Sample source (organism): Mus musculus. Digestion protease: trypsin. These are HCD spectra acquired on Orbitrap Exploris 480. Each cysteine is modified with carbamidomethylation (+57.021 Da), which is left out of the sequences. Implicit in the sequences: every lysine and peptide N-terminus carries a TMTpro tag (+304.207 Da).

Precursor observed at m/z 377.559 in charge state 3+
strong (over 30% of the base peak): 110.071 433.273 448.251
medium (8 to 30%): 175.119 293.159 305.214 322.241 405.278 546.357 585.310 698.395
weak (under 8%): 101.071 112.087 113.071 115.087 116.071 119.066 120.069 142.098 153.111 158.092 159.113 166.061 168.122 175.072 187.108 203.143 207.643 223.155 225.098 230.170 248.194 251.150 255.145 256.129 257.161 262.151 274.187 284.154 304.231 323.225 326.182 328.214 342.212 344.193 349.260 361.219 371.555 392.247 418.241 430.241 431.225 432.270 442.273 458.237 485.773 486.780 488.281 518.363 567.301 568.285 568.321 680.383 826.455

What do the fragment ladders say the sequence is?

For the precursor at m/z 377.559 in charge state 3+, the neutral mass is 1129.655 Da.

From a start of water plus a proton (19.018), the y ions read from the C-terminal end:
y1 175.119: +156.101 = R
y2 274.187: +99.068 = V
y3 361.219: +87.032 = S
y4 448.251: +87.032 = S
y5 585.310: +137.059 = H
y6 698.395: +113.085 = L/I
Delta (MH+ - last y): 432.27 = Q with the terminal +304.21

For the b series, read from the N-terminus and start from a proton (1.007):
b1 433.273: +432.266 = Q with the terminal +304.21
b2 546.357: +113.084 = L/I

Calculated mass 1129.653 Da; matched peptide QLHSSVR. Note that the steps do not separate L from I.

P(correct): 99%
Peak annotations:
  101.071 immonium Q
  110.071 immonium H
  112.087 immonium R-NH3
  158.092 y1-NH3
  159.113 SV-CO internal
  175.072 SS internal
  175.119 y1
  187.108 SV internal
  223.155 LH-CO internal
  225.098 HS internal
  251.150 LH internal
  257.161 y2-NH3
  274.187 y2
  284.154 y5-H2O++
  293.159 y5++
  305.214 intact tag
  342.212 b3++
  344.193 y3-NH3
  361.219 y3
  371.555 p-H2O+++
  405.278 a1
  430.241 y4-H2O
  431.225 y4-NH3
  433.273 b1
  448.251 y4
  518.363 a2
  546.357 b2
  567.301 y5-H2O
  568.285 y5-NH3
  585.310 y5
  680.383 y6-H2O
  698.395 y6